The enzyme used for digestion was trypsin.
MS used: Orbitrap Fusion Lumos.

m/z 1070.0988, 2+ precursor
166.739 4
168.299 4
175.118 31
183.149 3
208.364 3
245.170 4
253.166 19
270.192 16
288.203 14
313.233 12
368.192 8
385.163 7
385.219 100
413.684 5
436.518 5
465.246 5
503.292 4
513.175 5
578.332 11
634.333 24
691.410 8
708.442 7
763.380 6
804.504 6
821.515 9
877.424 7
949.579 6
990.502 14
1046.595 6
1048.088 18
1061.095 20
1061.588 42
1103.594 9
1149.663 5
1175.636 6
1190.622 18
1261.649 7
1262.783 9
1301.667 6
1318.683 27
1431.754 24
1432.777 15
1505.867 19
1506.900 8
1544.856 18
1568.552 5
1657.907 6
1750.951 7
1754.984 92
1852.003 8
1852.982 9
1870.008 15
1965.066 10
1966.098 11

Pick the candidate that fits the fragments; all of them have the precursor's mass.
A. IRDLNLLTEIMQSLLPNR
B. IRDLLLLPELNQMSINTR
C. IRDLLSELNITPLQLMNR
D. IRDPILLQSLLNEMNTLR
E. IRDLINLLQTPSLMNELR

D, which is IRDPILLQSLLNEMNTLR. The b and y ion matches total 7 for A, 7 for B, 6 for C, 25 for D and 9 for E.

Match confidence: high
Peak annotations:
385.219: b3
1754.984: y15
1061.588: p-17^2
175.118: y1
1318.683: y11
1431.754: y12
634.333: y5
1061.095: p-18^2
253.166: b2-17
1505.867: b13
1544.856: y13
1190.622: y10
270.192: b2
1870.008: y16
288.203: y2
990.502: y8
578.332: b5-17
1965.066: b17
1262.783: b11
1852.982: y16-17
1103.594: y9
821.515: b7
691.410: b6-17
368.192: b3-17
1852.003: b16
1750.951: b15
877.424: y7
708.442: b6
949.579: b8
1301.667: y11-17
804.504: b7-17
1657.907: y14
763.380: y6
465.246: b4-17
503.292: y4